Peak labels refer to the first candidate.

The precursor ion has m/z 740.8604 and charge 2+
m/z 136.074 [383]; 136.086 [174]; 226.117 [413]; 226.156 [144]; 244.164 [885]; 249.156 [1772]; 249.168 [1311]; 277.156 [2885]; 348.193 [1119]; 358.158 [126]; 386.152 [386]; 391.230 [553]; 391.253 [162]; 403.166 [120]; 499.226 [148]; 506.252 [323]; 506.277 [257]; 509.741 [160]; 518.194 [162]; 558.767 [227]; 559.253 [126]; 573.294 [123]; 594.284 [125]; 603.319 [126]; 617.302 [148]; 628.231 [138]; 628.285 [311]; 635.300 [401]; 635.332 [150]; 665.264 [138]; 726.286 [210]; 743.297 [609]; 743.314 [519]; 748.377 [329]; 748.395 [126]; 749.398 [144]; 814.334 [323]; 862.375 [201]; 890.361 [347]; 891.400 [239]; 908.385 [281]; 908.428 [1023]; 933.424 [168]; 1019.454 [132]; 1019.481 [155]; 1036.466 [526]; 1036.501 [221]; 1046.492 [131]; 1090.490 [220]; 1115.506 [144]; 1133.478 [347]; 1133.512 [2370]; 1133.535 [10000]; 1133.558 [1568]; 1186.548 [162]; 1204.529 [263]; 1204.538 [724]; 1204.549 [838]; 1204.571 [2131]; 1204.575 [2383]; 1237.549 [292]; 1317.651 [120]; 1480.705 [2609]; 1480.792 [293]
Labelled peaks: [(244.164, "y_2 +PK"), (391.230, "y_3 +F"), (506.252, "y_4 +D"), (635.300, "y_5 +E"), (748.395, "y_6 +L"), (908.428, "y_7 +C(cam)"), (1036.466, "y_8 +Q"), (1133.535, "y_9 +P"), (1204.571, "y_10 +A"), (1317.651, "y_11 +L"), (277.156, "b_2 +YL"), (348.193, "b_3 +A"), (573.294, "b_5 +PQ"), (1090.490, "b_9"), (1237.549, "b_10 +F"), (226.156, "y_2-H2O"), (617.302, "y_5-H2O"), (891.400, "y_7-NH3"), (1019.454, "y_8-NH3"), (509.741, "y_8-H2O(2+)"), (1115.506, "y_9-H2O"), (1186.548, "y_10-H2O"), (594.284, "y_10-NH3(2+)"), (249.156, "a_2"), (1480.705, "prec"), (226.117, "int(PQ)"), (358.158, "int(LED)"), (386.152, "int(PQC(cam))"), (403.166, "int(C(cam)LE)"), (518.194, "int(C(cam)LED)"), (136.074, "Y immonium")]
Rank 1: YLAPQC(cam)LEDFPK, 99%
Formula: C68H101N15O20S
Theoretical neutral mass: 1479.7068 Da
Precursor mass error: -0.4 ppm
Cleavages seen: 10 of 11
Measured neutral mass: 1479.706 Da

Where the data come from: This one is from Fasciola hepatica. The study characterises the protein cargo of extracellular vesicles released in vitro by adult Fasciola hepatica and isolated by a gravity flow dialysis method, comparing it with vesicles from differential centrifugation, and tests their immunomodulatory effects on murine dendritic cells. The deposited data are a shotgun proteomics identification of the gravity-flow vesicles. Experimental condition: material: extracellular vesicles from excretory-secretory products; time: adult stage, 5 h culture; extract: gravity flow dialysis isolation. Proteins were cut into peptides with trypsin.